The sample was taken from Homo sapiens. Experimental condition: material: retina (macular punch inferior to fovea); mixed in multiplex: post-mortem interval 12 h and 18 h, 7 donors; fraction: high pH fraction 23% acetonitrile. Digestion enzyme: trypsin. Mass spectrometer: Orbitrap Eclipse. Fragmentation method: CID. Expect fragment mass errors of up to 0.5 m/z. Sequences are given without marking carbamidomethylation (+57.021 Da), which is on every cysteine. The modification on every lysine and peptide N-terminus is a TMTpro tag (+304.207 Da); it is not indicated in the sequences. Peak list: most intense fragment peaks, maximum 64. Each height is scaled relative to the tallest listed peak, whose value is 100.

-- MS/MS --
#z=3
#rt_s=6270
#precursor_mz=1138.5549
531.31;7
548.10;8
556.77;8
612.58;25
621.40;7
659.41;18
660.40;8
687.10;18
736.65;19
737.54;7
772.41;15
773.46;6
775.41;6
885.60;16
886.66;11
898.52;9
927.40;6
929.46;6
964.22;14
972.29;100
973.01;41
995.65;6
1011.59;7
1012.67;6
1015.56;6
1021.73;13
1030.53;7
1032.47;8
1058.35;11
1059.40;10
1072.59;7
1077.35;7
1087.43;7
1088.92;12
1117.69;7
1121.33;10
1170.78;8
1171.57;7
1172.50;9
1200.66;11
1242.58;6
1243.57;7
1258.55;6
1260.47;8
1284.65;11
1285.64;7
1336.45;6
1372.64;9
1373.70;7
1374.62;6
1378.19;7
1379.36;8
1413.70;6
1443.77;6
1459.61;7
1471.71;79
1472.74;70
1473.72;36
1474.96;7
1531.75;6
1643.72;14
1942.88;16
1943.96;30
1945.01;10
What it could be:
- VM(+15.99)SEMLTEMVPGQEDSSDLELLQELNR (0.45)
- VMSEM(+15.99)LTEMVPGQEDSSDLELLQELNR (0.45)
The fragments leave the site open.
From protein: TOM1-like protein 2 (TOM1L2, Q6ZVM7)
Protein positions: 237-263
Species: Homo sapiens
Marked peaks for the leading candidate: y4 (531.31) | y5 (659.41) | y6 (772.41) | y7 (885.60) | y10 (1242.58) | y13 (1531.75) | y17 (1942.88) | y17²⁺ (972.29) | y18²⁺ (1021.73) | y22²⁺ (1258.55) | b5 (898.52) | b6 (1011.59) | b9 (1372.64) | b9²⁺ (687.10) | b10 (1471.71) | b10²⁺ (736.65) | b19²⁺ (1200.66) | b22²⁺ (1378.19) | y14-NH3 (1643.72) | a10 (1443.77) | y5 13C (660.40) | y6 13C (773.46) | y7 13C (886.66) | b9 13C (1373.70) | b10 13C (1472.74)